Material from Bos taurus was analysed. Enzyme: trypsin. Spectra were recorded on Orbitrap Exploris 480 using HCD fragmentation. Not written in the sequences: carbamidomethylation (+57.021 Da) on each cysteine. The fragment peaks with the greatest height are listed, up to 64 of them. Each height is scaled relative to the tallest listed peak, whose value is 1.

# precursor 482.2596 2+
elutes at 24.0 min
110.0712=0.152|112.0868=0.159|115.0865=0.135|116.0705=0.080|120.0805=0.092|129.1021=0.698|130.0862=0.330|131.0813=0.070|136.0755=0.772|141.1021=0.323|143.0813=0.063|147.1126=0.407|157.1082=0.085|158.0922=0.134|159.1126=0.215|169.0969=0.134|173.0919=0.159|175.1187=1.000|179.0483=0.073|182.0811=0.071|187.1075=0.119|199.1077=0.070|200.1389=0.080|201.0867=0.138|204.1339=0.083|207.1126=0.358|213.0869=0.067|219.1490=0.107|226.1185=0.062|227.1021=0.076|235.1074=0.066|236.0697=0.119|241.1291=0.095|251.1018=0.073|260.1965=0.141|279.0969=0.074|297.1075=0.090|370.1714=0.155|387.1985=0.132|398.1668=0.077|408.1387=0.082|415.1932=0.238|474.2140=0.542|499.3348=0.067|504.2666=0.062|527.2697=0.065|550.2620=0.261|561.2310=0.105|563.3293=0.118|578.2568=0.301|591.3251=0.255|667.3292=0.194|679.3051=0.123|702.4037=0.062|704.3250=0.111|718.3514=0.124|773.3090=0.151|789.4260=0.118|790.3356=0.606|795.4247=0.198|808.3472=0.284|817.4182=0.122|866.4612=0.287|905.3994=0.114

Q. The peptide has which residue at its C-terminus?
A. K, that is, lysine.

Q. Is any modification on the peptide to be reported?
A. Modifications to report: none.

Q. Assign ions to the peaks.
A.
147.1126	y1
260.1965	y2
504.2666	y4
667.3292	y5
795.4247	y6
866.4612	y7
169.0969	b2
704.3250	b6
129.1021	y1-H2O
130.0862	y1-NH3
141.1021	a2
408.1387	int YDE
136.0755	immonium Y

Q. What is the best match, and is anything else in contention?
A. PAKYDEIK 0.99